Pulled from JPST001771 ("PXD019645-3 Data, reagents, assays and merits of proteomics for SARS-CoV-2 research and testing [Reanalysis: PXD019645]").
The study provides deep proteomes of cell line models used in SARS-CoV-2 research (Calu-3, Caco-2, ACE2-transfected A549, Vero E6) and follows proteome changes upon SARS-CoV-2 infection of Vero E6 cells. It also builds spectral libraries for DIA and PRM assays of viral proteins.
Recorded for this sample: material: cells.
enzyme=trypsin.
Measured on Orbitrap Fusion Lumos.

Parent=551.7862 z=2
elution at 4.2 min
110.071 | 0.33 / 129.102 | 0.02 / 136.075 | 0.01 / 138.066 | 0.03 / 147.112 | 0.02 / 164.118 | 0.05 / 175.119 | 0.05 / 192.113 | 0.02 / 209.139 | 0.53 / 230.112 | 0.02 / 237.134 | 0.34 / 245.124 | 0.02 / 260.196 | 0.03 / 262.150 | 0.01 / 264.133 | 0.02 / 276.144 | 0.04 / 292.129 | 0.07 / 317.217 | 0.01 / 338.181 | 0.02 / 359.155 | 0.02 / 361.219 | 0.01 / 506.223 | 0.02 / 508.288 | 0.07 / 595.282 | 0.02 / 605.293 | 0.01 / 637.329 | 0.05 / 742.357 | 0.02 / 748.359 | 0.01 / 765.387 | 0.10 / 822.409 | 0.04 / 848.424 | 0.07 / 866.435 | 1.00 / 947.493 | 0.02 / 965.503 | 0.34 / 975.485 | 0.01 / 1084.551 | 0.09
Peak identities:
| m/z | ion |
|---|---|
| 175.119 | y1 |
| 262.150 | y2 |
| 361.219 | y3 |
| 508.288 | y4 |
| 637.329 | y5 |
| 765.387 | y6 |
| 866.435 | y7 |
| 965.503 | y8 |
| 237.134 | b2 |
| 338.181 | b3 |
| 595.282 | b5 |
| 742.357 | b6 |
| 245.124 | y2-NH3 |
| 748.359 | y6-NH3 |
| 848.424 | y7-H2O |
| 947.493 | y8-H2O |
| 209.139 | a2 |
| 230.112 | TQ internal |
| 359.155 | TQE internal |
| 506.223 | TQEF internal |
| 110.071 | imm. H |
ID: HVTQEFVSR
Assignment confidence: 99%
Modifications: none
Matched intensity: 87%
Measured neutral mass: 1101.558 Da
Order taken from the database: none